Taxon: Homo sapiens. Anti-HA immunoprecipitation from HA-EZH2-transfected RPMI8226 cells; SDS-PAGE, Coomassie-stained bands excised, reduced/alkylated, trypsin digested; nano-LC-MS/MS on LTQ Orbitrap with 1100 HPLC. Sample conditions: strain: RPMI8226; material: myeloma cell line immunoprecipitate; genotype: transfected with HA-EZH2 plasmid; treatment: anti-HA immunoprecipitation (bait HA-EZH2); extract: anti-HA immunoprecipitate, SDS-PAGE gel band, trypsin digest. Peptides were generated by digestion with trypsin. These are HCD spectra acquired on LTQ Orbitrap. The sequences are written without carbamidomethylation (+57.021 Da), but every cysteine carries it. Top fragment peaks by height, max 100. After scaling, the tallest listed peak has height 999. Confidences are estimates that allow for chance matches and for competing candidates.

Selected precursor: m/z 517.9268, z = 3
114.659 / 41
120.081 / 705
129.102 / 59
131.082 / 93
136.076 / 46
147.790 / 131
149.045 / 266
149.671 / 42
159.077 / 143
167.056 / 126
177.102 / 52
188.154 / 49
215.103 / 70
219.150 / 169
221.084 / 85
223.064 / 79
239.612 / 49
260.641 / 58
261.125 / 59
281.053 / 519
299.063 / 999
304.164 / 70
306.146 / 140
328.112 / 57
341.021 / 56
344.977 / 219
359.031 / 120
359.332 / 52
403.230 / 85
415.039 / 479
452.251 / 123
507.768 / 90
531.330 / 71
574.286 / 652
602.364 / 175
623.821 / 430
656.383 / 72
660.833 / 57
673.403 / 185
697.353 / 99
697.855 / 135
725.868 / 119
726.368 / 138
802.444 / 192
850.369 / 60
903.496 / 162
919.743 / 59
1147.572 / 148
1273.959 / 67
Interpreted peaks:
ion	m/z
y2 +ER	304.164
y3 +V	403.230
y4 +K	531.330
y5 +A	602.364
y6 +A	673.403
y7 +E	802.444
y8 +T	903.496
y8^2	452.251
y10 +DE	1147.572
y10^2	574.286
y11^2 +V	623.821
y12^2 +F	697.353
y13^2 +G	725.868
b2 +TG	159.077
b3 +F	306.146
y6-NH3	656.383
y9-H2O^2	507.768
a2	131.082
int. VD	215.103
imm F	120.081
y12^2+i	697.855
y13^2+i	726.368
Proposed sequence: TGFVDETEAAKVER [secure, 99%]
Molecular formula: C66H106N18O25; Cleavages seen: 11 of 13; Source protein: FIGNL1-interacting regulator of recombination and mitosis (FIRRM, Q9NSG2); Residues: 749-762; Organism: Homo sapiens; Neutral mass: 1550.759 Da